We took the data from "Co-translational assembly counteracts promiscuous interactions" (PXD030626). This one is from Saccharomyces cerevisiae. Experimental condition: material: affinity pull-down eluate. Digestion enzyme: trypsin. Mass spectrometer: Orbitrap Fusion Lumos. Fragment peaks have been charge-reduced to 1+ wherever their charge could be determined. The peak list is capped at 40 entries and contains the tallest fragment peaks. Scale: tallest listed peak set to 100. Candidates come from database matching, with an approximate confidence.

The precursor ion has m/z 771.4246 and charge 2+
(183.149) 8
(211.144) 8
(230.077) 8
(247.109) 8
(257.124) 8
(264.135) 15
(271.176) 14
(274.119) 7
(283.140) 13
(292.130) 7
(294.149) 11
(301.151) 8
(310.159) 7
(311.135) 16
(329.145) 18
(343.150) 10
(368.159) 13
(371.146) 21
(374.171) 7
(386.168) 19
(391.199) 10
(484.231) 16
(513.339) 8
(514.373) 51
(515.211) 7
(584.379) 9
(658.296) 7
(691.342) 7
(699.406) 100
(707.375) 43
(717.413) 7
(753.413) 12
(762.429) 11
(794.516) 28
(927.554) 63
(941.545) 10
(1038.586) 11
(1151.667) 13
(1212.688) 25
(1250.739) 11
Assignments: a2 at 264.135, b2-H2O at 274.119, b2 at 292.130, b3-NH3 at 374.171, b3 at 391.199, y5 at 513.339, y6 at 584.379, p-H2O++ at 762.429, y8 at 794.516, y10 at 1038.586, y11 at 1151.667, y12 at 1250.739
Sequence: QYVLEDPIAGPLVK
Confidence: 0.80
Lower-ranked matches: none